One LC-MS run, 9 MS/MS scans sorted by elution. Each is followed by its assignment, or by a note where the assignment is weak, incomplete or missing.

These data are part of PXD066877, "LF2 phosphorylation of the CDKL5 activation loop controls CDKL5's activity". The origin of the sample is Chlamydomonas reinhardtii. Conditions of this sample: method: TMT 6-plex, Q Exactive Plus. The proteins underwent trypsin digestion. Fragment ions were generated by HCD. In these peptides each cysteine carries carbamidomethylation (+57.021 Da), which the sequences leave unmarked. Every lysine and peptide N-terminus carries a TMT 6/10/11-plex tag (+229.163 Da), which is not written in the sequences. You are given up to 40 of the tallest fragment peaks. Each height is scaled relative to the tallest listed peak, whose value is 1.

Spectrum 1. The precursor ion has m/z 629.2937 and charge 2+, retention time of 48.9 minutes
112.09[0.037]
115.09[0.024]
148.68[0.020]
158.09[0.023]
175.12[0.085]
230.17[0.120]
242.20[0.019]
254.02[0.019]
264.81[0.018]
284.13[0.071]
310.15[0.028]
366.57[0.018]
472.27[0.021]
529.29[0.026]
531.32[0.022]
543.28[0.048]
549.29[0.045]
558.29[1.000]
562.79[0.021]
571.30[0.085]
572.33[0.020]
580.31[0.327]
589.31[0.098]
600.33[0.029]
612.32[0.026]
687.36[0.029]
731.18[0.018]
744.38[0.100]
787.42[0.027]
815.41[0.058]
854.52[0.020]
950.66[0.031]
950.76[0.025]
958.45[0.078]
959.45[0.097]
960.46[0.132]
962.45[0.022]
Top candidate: GGGAGASGATS(+79.97)R (medium); or GGGAGASGAT(+79.97)SR (very low)
Protein match: Uncharacterized protein (CHLRE_01g032150v5, A0A2K3E6T1)
Explained peaks (best match):
| m/z | ion |
|---|---|
| 175.12 | y1 |
| 472.27 | b4 |
| 529.29 | b5 |
| 600.33 | b6 |
| 687.36 | b7 |
| 744.38 | b8 |
| 815.41 | b9 |
| 158.09 | y1-NH3 |
| 572.33 | a6 |
| 787.42 | a9 |
| 580.31 | parent-H3PO4++ |
| 112.09 | imm(R-NH3) |
| 230.17 | whole tag |

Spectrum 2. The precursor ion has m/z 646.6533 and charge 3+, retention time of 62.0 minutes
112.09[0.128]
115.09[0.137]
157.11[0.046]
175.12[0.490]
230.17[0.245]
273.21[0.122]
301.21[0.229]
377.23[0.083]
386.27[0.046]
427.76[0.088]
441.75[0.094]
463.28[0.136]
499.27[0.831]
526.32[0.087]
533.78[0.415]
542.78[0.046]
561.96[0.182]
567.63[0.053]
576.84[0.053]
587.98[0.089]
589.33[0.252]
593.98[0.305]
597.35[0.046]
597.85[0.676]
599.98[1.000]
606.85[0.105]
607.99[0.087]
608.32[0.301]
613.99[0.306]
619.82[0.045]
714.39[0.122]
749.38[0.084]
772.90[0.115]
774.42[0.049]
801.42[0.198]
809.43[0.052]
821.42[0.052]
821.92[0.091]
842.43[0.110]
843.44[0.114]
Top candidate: APQAREDS(+79.97)PGSTTRR (medium); or APQAREDSPGS(+79.97)TTRR (very low); or APQAREDSPGST(+79.97)TRR (very low); or APQAREDSPGSTT(+79.97)RR (very low)
Protein match: RIB72 protein (CHLRE_02g091700v5, Q8LKK4)
Explained peaks (best match):
| m/z | ion |
|---|---|
| 175.12 | y1 |
| 774.42 | y7 |
| 301.21 | b1 |
| 526.32 | b3 |
| 597.35 | b4 |
| 377.23 | b5++ |
| 441.75 | b6++ |
| 499.27 | b7++ |
| 157.11 | y1-H2O |
| 843.44 | y8-H3PO4 |
| 533.78 | b8-H3PO4++ |
| 273.21 | a1 |
| 613.99 | parent-H3PO4+++ |
| 112.09 | imm(R-NH3) |
| 230.17 | whole tag |

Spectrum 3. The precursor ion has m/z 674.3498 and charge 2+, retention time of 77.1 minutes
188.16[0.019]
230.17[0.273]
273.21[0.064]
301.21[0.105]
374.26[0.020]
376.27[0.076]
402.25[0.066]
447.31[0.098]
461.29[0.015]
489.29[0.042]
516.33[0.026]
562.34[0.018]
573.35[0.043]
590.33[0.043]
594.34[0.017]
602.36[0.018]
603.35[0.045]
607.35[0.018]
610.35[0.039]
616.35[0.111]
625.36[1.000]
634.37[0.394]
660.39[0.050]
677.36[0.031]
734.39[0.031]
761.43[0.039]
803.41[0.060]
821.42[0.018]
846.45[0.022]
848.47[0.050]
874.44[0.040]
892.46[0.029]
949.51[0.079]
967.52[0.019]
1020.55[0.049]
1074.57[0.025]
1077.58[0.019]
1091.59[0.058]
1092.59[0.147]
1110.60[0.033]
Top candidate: ATSTSGS(+79.97)AK (high)
PTMs: phosphorylation on S7
Elemental formula: C47[13C]8H97N12[15N]2O22P
Precursor error: +0.1 ppm
Cleavages seen: 8 of 8
Protein match: SAM domain-containing protein (CHLRE_01g004550v5, A0A2K3E531)
Residues whose order the peaks leave open: none
Explained peaks:
| m/z | ion |
|---|---|
| 376.27 | y1 |
| 447.31 | y2 |
| 301.21 | b1 |
| 402.25 | b2 |
| 489.29 | b3 |
| 590.33 | b4 |
| 677.36 | b5 |
| 734.39 | b6 |
| 516.33 | y3-H3PO4 |
| 573.35 | y4-H3PO4 |
| 660.39 | y5-H3PO4 |
| 761.43 | y6-H3PO4 |
| 848.47 | y7-H3PO4 |
| 949.51 | y8-H3PO4 |
| 803.41 | b7-H3PO4 |
| 874.44 | b8-H3PO4 |
| 273.21 | a1 |
| 374.26 | a2 |
| 461.29 | a3 |
| 562.34 | a4 |
| 625.36 | parent-H3PO4++ |
| 230.17 | whole tag |

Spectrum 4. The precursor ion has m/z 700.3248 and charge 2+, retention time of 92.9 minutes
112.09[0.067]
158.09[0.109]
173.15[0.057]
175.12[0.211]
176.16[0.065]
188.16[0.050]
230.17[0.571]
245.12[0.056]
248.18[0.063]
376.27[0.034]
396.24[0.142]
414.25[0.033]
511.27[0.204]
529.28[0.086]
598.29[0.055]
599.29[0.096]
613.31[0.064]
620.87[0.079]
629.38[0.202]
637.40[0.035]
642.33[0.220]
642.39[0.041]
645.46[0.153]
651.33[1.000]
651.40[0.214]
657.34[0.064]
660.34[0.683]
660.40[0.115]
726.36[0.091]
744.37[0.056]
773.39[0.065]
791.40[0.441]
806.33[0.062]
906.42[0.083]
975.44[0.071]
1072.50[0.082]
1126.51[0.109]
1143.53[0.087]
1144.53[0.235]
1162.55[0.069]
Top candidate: PS(+79.97)DGASVAGSSR (medium)
Explained peaks:
| m/z | ion |
|---|---|
| 175.12 | y1 |
| 791.40 | y9 |
| 906.42 | y10 |
| 158.09 | y1-NH3 |
| 245.12 | y2-NH3 |
| 773.39 | y9-H2O |
| 975.44 | y11-H3PO4 |
| 396.24 | b2-H3PO4 |
| 511.27 | b3-H3PO4 |
| 726.36 | b6-H3PO4 |
| 806.33 | b6-H2O |
| 651.33 | parent-H3PO4++ |
| 112.09 | imm(R-NH3) |
| 230.17 | whole tag |

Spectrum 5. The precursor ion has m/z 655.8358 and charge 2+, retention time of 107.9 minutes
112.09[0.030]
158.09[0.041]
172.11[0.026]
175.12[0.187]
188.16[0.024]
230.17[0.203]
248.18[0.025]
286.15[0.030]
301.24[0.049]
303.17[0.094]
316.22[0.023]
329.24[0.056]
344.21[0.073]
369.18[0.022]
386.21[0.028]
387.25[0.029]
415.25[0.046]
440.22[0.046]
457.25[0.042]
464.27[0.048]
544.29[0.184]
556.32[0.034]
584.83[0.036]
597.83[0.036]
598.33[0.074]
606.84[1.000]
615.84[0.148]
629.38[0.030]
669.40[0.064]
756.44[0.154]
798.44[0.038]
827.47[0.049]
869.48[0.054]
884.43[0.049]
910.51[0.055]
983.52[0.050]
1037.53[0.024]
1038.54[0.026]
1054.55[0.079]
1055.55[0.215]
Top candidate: NAELVAT(+79.97)QR (high)
PTMs: phosphorylation on T7
Elemental formula: C49[13C]4H93N15[15N]O20P
Precursor error: -1.8 ppm
Cleavages seen: 7 of 8
Protein match: Flagellar radial spoke protein 3 (RSP3, P12759)
Residues whose order the peaks leave open: L4-V5
Explained peaks:
| m/z | ion |
|---|---|
| 175.12 | y1 |
| 303.17 | y2 |
| 344.21 | b1 |
| 415.25 | b2 |
| 544.29 | b3 |
| 756.44 | b5 |
| 827.47 | b6 |
| 158.09 | y1-NH3 |
| 286.15 | y2-NH3 |
| 386.21 | y3-H3PO4 |
| 457.25 | y4-H3PO4 |
| 556.32 | y5-H3PO4 |
| 669.40 | y6-H3PO4 |
| 798.44 | y7-H3PO4 |
| 869.48 | y8-H3PO4 |
| 910.51 | b7-H3PO4 |
| 316.22 | a1 |
| 387.25 | a2 |
| 606.84 | parent-H3PO4++ |
| 112.09 | imm(R-NH3) |
| 230.17 | whole tag |

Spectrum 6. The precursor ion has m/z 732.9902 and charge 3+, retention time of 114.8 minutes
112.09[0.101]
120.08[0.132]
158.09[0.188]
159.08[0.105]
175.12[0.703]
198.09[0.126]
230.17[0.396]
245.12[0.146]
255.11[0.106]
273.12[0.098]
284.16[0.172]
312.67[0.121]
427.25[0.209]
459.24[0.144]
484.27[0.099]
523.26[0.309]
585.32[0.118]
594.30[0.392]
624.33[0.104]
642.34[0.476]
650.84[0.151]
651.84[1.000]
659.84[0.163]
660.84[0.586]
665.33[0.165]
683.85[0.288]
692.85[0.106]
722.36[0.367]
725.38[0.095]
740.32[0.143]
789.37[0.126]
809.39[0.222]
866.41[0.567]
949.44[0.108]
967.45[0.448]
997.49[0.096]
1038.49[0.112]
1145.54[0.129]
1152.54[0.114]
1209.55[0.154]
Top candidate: AGS(+79.97)GTGM(+15.99)TGGGATGSGAAGGFSR (fairly high); or AGSGT(+79.97)GM(+15.99)TGGGATGSGAAGGFSR (very low)
PTMs: phosphorylation on S3 and oxidation on M7
Elemental formula: C81[13C]4H139N27[15N]O36PS
Precursor error: +0.8 ppm
Cleavages seen: 12 of 22
Protein match: Uncharacterized protein (CHLRE_16g683100v5, A0A2K3CUX6)
Residues whose order the peaks leave open: A1-G6, M7-T8, G19-S22
Explained peaks (best match):
| m/z | ion |
|---|---|
| 175.12 | y1 |
| 523.26 | y5 |
| 594.30 | y6 |
| 665.33 | y7 |
| 722.36 | y8 |
| 809.39 | y9 |
| 866.41 | y10 |
| 967.45 | y11 |
| 1038.49 | y12 |
| 1152.54 | y14 |
| 1209.55 | y15 |
| 740.32 | b6 |
| 158.09 | y1-NH3 |
| 245.12 | y2-NH3 |
| 949.44 | y11-H2O |
| 427.25 | b3-H3PO4 |
| 484.27 | b4-H3PO4 |
| 585.32 | b5-H3PO4 |
| 642.34 | b6-H3PO4 |
| 789.37 | b7-H3PO4 |
| 159.08 | GT internal |
| 273.12 | TGGG internal |
| 112.09 | imm(R-NH3) |
| 120.08 | imm(F) |
| 230.17 | whole tag |

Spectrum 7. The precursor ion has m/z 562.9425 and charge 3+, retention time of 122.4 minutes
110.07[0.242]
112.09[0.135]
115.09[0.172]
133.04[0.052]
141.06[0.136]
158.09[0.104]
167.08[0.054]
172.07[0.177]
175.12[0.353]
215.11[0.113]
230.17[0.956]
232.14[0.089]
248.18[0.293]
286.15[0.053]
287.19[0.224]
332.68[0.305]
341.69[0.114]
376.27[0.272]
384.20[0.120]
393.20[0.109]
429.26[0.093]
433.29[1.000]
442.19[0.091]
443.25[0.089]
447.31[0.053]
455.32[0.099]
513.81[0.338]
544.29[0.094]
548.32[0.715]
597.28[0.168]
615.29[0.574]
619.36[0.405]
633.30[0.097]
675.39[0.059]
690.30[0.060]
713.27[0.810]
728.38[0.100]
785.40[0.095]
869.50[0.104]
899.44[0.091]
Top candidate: GSS(+79.97)GDLGGGAADGK (low); or GS(+79.97)SGDLGGGAADGK (low)
Protein match: TmcB/TmcC TPR repeats domain-containing protein (CHLRE_01g004157v5, A0A2K3E4W9)
Explained peaks (best match):
| m/z | ion |
|---|---|
| 376.27 | y1 |
| 433.29 | y2 |
| 548.32 | y3 |
| 619.36 | y4 |
| 287.19 | b1 |
| 713.27 | b5 |
| 443.25 | b3-H3PO4 |
| 615.29 | b5-H3PO4 |
| 728.38 | b6-H3PO4 |
| 785.40 | b7-H3PO4 |
| 899.44 | b9-H3PO4 |
| 172.07 | GGG internal |
| 230.17 | whole tag |

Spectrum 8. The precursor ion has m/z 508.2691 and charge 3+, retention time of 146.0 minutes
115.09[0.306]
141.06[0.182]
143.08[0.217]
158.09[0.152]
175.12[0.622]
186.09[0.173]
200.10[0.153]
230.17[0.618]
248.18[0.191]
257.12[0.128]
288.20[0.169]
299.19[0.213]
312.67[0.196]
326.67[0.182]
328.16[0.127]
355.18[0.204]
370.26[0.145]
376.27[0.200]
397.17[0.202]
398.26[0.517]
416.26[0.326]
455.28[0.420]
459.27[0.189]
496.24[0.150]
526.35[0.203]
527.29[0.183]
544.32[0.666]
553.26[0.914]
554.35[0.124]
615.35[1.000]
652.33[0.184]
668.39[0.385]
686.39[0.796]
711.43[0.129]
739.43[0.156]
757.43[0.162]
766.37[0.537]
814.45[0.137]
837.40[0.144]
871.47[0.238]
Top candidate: S(+79.97)VGVGGAAAQQLR (high)
PTMs: phosphorylation on S1
Elemental formula: C58[13C]4H109N19[15N]O22P
Precursor error: -0.8 ppm
Cleavages seen: 12 of 12
Protein match: Uncharacterized protein (CHLRE_13g563006v5, A0A2K3CZ20)
Residues whose order the peaks leave open: none
Explained peaks:
| m/z | ion |
|---|---|
| 175.12 | y1 |
| 288.20 | y2 |
| 416.26 | y3 |
| 544.32 | y4 |
| 615.35 | y5 |
| 686.39 | y6 |
| 757.43 | y7 |
| 814.45 | y8 |
| 871.47 | y9 |
| 397.17 | b1 |
| 496.24 | b2 |
| 553.26 | b3 |
| 652.33 | b4 |
| 766.37 | b6 |
| 837.40 | b7 |
| 158.09 | y1-NH3 |
| 527.29 | y4-NH3 |
| 398.26 | b2-H3PO4 |
| 455.28 | b3-H3PO4 |
| 554.35 | b4-H3PO4 |
| 668.39 | b6-H3PO4 |
| 739.43 | b7-H3PO4 |
| 115.09 | AA-CO internal |
| 143.08 | AA internal |
| 186.09 | GGA internal |
| 200.10 | AQ internal |
| 257.12 | QQ internal |
| 328.16 | AQQ internal |
| 230.17 | whole tag |

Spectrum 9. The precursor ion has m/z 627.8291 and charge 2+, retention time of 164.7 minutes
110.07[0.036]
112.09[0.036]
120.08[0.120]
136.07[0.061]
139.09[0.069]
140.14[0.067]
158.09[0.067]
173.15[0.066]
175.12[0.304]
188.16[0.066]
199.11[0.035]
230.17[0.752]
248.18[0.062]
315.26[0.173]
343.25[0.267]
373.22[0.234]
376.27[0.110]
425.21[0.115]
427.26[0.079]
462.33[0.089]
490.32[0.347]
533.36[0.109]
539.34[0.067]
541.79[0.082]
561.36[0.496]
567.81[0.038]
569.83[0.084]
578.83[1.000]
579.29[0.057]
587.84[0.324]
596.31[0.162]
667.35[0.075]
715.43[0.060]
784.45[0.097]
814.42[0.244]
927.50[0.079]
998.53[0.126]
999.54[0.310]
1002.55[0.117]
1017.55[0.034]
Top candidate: LFAPGS(+79.97)PTR (fairly high)
PTMs: phosphorylation on S6
Elemental formula: C51[13C]4H89N13[15N]O17P
Precursor error: +5.1 ppm
Cleavages seen: 6 of 8
Protein match: Dynein heavy chain (CHLRE_01g021950v5, A0A2K3E6A9)
Residues whose order the peaks leave open: P4-G5, P7-T8
Explained peaks:
| m/z | ion |
|---|---|
| 175.12 | y1 |
| 373.22 | y3 |
| 343.25 | b1 |
| 490.32 | b2 |
| 561.36 | b3 |
| 715.43 | b5 |
| 158.09 | y1-NH3 |
| 596.31 | y6-H3PO4 |
| 667.35 | y7-H3PO4 |
| 814.42 | y8-H3PO4 |
| 784.45 | b6-H3PO4 |
| 315.26 | a1 |
| 462.33 | a2 |
| 533.36 | a3 |
| 578.83 | parent-H3PO4++ |
| 199.11 | PT internal |
| 112.09 | imm(R-NH3) |
| 120.08 | imm(F) |
| 230.17 | whole tag |